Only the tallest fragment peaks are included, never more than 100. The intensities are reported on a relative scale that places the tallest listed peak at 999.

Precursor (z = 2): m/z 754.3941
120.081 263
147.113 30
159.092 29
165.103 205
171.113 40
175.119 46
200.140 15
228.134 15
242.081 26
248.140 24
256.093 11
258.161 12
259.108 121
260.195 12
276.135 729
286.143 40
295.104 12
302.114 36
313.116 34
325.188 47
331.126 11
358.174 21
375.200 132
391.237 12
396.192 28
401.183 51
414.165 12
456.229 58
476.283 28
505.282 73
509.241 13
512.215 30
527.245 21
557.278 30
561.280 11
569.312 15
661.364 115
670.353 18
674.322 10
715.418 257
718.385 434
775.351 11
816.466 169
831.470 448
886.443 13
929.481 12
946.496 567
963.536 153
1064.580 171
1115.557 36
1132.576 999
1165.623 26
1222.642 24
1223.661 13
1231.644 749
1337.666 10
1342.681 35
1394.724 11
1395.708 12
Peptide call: LGDGTTFTPINMIK 99%
PTMs: none
Monoisotopic mass: 1506.7752 Da
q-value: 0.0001
Protein match: BRISC and BRCA1-A complex member 1-like (LOC113500464, A0A7E5W8V4)
Neutral mass: 1506.774 Da
Marked peaks:
  147.113 y1
  260.195 y2
  391.237 y3
  505.282 y4
  715.418 y6
  816.466 y7
  963.536 y8
  1064.580 y9
  1165.623 y10
  1222.642 y11
  1337.666 y12
  1394.724 y13
  171.113 b2
  286.143 b3
  946.496 y8-NH3
  527.245 b6-H2O
  674.322 b7-H2O
  775.351 b8-H2O
  325.188 internal PIN
  331.126 internal GDGT
  456.229 internal PINM
  569.312 internal PINMI
  120.081 immonium F
Apparently also in the isolation window: FQVWDLGGQTSIR, 2+, precursor 753.89. Ions: y1 175.119, b2 276.135, b3 375.200, y4 476.283, b4 561.280, y6 661.364, y7 718.385, y8 831.470, y10 1132.576, y11 1231.644

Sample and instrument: Species listed for the study: Spodoptera frugiperda and Trichoplusia ni. The sample: strain: High Five; material: cells; extract: tryptic peptides, high pH reversed-phase prefractionated; method: MaxQuant Andromeda peak list, HCD FTMS. The protease used was trypsin. Fragment peaks have been charge-reduced to 1+ wherever their charge could be determined.